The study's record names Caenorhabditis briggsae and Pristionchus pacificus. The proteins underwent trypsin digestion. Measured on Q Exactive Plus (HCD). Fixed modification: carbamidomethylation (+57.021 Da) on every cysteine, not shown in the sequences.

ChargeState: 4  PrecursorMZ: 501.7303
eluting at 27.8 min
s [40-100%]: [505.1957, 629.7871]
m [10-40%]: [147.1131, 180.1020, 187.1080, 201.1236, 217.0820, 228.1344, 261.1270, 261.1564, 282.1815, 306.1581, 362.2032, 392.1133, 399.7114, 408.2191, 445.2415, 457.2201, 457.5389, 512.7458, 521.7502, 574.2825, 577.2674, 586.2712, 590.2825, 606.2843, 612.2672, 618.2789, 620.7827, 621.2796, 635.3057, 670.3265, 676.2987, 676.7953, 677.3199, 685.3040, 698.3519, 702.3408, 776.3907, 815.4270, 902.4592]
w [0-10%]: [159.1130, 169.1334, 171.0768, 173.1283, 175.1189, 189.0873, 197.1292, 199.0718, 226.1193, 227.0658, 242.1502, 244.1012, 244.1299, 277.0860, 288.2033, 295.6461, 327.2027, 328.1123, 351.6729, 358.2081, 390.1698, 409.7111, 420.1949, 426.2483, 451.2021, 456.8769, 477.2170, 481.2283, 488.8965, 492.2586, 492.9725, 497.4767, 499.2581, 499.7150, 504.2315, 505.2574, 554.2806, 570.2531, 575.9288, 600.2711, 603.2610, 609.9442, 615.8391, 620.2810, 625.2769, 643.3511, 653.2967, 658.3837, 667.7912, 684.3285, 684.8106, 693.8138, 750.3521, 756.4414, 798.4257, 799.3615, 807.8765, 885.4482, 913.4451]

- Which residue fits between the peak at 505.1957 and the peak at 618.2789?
  Here the gap is 113.0832, a match for leucine or isoleucine (L/I) with its residue mass of 113.0841.

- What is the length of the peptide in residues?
  Peptide length = 17 residues.

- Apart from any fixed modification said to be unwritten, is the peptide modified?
  Yes, as follows: oxidation on M2.

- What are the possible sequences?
  LM(+15.99)EDLQSEEDKGNHTNK (99%)

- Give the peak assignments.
  y1+ (147.1131); int SE-CO (189.0873); b2-CH4SO+ (197.1292); int SE-H2O (199.0718); int SE (217.0820); int LQ (242.1502); y2-NH3+ (244.1299); b2+ (261.1270); y2+ (261.1564); int M(+15.99)E (277.0860); y3+ (362.2032); b3+ (390.1698); int M(+15.99)ED (392.1133); y7++ (399.7114); y11+++ (420.1949); y8++ (457.2201); parent-NH3++++ (497.4767); y4+ (499.2581); b4+ (505.1957); y9-H2O++ (512.7458); y9++ (521.7502); b5-CH4SO+ (554.2806); y10-H2O++ (577.2674); y10++ (586.2712); a5+ (590.2825); b5-H2O+ (600.2711); b5+ (618.2789); y11-H2O++ (620.7827); y11-NH3++ (621.2796); y11++ (629.7871); y6-NH3+ (653.2967); b11++ (667.7912); y6+ (670.3265); y12-H2O++ (684.8106); y12-NH3++ (685.3040); y12++ (693.8138); y13++ (750.3521); y7+ (798.4257); y14-NH3++ (799.3615); y14++ (807.8765); y8+ (913.4451)

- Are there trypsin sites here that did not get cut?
  1 skipped, after K11.

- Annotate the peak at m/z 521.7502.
  m/z 521.7502 is labelled y9++, which refers to the last 9 residues (EDKGNHTNK), charge 2+.

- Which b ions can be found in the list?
  b2, b3, b4, b5 and b11.

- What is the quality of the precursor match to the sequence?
  The theoretical value, m/z 501.7298, yields a relative error of +0.9 ppm.